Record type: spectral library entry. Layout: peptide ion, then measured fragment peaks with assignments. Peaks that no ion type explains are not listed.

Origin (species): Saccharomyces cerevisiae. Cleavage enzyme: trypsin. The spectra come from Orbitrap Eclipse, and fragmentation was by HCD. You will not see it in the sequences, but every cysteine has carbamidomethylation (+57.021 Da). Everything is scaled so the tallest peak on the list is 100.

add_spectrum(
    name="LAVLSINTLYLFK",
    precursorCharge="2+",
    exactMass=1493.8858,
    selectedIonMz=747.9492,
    peaks=[(157.133, 24, "a2"), (185.128, 63, "b2"), (284.197, 52, "b3"), (294.180, 15, "y2"), (315.166, 10, "int(SIN)"), (407.263, 17, "y3"), (570.329, 27, "y4"), (898.499, 42, "y7"), (1011.581, 39, "y8"), (1098.616, 100, "y9"), (1211.697, 56, "y10"), (1310.767, 15, "y11")]
)
Confidence: very strong, 99%

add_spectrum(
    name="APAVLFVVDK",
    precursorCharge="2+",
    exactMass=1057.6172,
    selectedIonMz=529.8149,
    peaks=[(169.096, 63, "b2"), (185.164, 34, "int(VL-CO)"), (213.159, 20, "int(VL)"), (240.134, 30, "b3"), (261.158, 9, "int(LF)"), (262.139, 21, "y2"), (268.165, 27, "int(PAV)"), (311.207, 21, "a4"), (314.168, 6, "int(VVD)"), (339.202, 14, "b4"), (360.227, 14, "int(VLF)"), (361.207, 24, "y3"), (381.251, 10, "int(PAVL)"), (459.293, 7, "int(VLFV)"), (460.277, 16, "y4"), (494.296, 100, "y9^2"), (589.331, 11, "y5-H2O"), (607.344, 48, "y5"), (720.427, 81, "y6"), (819.496, 67, "y7"), (890.532, 100, "y8"), (987.580, 7, "y9")]
)
Confidence: very strong, 99%

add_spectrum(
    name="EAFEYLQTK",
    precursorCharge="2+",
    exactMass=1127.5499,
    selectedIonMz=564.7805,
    peaks=[(173.091, 26, "a2"), (183.076, 17, "b2-H2O"), (201.086, 20, "b2"), (248.160, 32, "y2"), (249.123, 20, "int(FE-CO)"), (277.118, 42, "int(FE)"), (330.144, 17, "b3-H2O"), (348.152, 6, "b3"), (358.208, 14, "y3-H2O"), (359.192, 16, "y3-NH3"), (376.218, 21, "y3"), (405.212, 6, "int(YLQ)"), (440.180, 9, "int(FEY)"), (459.187, 17, "b4-H2O"), (489.302, 45, "y4"), (652.365, 100, "y5"), (763.397, 24, "y6-H2O"), (781.407, 71, "y6"), (910.464, 6, "y7-H2O"), (928.475, 44, "y7"), (999.516, 7, "y8")]
)
Confidence: very strong, 99%

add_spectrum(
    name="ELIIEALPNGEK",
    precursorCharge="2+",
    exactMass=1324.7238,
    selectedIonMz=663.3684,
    peaks=[(199.179, 21, "int(LI-CO)"), (215.139, 45, "a2"), (225.123, 10, "b2-H2O"), (227.174, 7, "int(LI)"), (243.133, 79, "b2"), (314.171, 8, "int(IEA)"), (338.209, 9, "b3-H2O"), (356.218, 36, "b3"), (427.255, 8, "int(IIEA)"), (451.292, 11, "b4-H2O"), (544.272, 74, "y5"), (657.355, 19, "y6"), (728.392, 40, "y7"), (857.433, 84, "y8"), (970.518, 100, "y9"), (1083.601, 20, "y10")]
)
Confidence: very strong, 99%

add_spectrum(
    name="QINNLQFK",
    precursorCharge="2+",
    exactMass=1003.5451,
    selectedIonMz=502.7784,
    peaks=[(214.155, 39, "a2"), (224.139, 9, "b2-H2O"), (225.123, 10, "b2-NH3"), (229.093, 11, "int(NN)"), (242.150, 12, "b2"), (294.181, 49, "y2"), (339.166, 12, "b3-NH3"), (342.176, 10, "int(INN)"), (404.229, 12, "y3-H2O"), (405.214, 24, "y3-NH3"), (422.239, 20, "y3"), (452.225, 12, "b4-H2O"), (453.209, 14, "b4-NH3"), (493.773, 100, "precursor-H2O^2"), (535.324, 23, "y4"), (565.309, 15, "b5-H2O"), (566.295, 18, "b5-NH3"), (632.337, 9, "y5-NH3"), (649.367, 20, "y5"), (693.367, 24, "b6-H2O"), (746.382, 18, "y6-NH3"), (763.410, 76, "y6"), (840.432, 9, "b7-H2O"), (876.493, 8, "y7")]
)
Confidence: very strong, 99%